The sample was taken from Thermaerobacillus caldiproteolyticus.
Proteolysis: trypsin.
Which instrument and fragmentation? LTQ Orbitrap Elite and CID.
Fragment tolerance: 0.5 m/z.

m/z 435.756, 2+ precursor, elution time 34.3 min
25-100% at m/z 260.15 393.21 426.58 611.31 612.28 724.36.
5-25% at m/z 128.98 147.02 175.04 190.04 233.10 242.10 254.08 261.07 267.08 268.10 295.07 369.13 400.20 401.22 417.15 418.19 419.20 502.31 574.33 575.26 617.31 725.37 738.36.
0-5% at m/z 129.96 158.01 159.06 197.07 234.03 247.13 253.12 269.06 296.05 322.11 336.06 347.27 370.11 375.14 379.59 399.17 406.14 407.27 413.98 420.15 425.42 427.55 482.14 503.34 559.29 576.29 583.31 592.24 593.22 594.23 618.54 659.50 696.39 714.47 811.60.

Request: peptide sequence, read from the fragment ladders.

Precursor neutral mass is 869.497 Da (m/z 435.756, charge state 2+).

y fragments, read from the C-terminus, starting with one water and one proton (19.018):
y1 147.02: +128.00 = K/Q
y2 260.15: +113.13 = L/I
y4 502.31: +242.16 = a gap, perhaps E + L/I, or K/Q + N
y5 617.31: +115.00 = D
Gap from the last y ion to MH+: 253.19 = a gap, perhaps P + R

We read the b series from the N-terminus, starting from a proton (1.007):
b2 254.08: +253.07 = a gap, perhaps P + R
b3 369.13: +115.05 = D
b4 482.14: +113.01 = L/I
b5 611.31: +129.17 = E
b6 724.36: +113.05 = L/I
Gap from the last b ion to MH+ - H2O: 128.13 = K/Q

These steps get as far as <gap 253.07>DLEL(K/Q), leaving the gaps open. Mass does not tell L from I, so L stands for either.

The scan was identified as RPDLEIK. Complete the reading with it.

253.07 = RP (calculated 253.154)
The peptide's calculated mass is 869.497 Da.

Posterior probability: 99%
Peak identities: b5 = 611.31, y2 = 260.15, parent-H2O 2+ = 426.58, b5 iso1 = 612.28, b6 = 724.36, y4 = 502.31, b3 = 369.13, b2 = 254.08, y1 = 147.02, b6 iso1 = 725.37, y5 = 617.31, b3 iso1 = 370.11, y4 iso1 = 503.34, b5-H2O = 593.22, b4 = 482.14, a5 = 583.31